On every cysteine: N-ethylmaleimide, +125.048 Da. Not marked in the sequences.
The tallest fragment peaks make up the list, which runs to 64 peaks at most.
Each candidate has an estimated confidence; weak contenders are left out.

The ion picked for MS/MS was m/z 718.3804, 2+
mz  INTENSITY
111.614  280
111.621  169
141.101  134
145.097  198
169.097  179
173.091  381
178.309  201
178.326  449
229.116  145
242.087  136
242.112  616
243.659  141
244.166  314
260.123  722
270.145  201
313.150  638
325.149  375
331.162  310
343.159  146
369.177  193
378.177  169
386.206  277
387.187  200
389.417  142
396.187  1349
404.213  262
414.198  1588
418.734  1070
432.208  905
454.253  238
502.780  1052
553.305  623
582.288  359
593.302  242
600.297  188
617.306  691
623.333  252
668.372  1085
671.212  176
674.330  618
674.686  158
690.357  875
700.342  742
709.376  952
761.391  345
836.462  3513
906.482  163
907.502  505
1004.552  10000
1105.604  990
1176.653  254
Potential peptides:
1) TASATPAPAPAQQPK, probability 99%
Modifications: none
Precursor error: -0.3 ppm
Share of listed intensity explained: 77%
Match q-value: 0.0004
Neutral mass: 1434.746 Da
Annotation:
| m/z | ion |
|---|---|
| 1004.55 | y10 |
| 836.46 | y8 |
| 414.20 | b5-H2O |
| 668.37 | y6 |
| 418.73 | y8^2 |
| 502.78 | y10^2 |
| 1105.60 | y11 |
| 709.38 | precursor-H2O^2 |
| 432.21 | b5 |
| 260.12 | b3 |
| 313.15 | b4-H2O |
| 553.31 | y11^2 |
| 242.11 | b3-H2O |
| 907.50 | y9 |
| 173.09 | b2 |
| 582.29 | b7-H2O |
| 244.17 | y2 |
| 331.16 | b4 |
| 404.21 | a5 |
| 623.33 | y13-H2O^2 |
| 593.30 | int(PAPAQQ) |
| 454.25 | y9^2 |
| 270.15 | int(ATP) |
| 145.10 | a2 |
| 600.30 | b7 |
| 169.10 | int(PA) |
| 141.10 | int(PA-CO) |

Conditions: Species listed for the study: Yarrowia lipolytica and Rhodotorula toruloides. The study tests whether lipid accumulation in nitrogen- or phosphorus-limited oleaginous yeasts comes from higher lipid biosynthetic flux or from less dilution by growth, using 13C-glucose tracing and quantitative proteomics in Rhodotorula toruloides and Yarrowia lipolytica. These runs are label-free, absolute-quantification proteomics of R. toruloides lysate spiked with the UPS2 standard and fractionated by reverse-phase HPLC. The sample: strain: IFO0880; material: cells; method: label-free data-dependent acquisition, Orbitrap Fusion Lumos. Protein cleavage by trypsin. Ion dissociation was performed by HCD.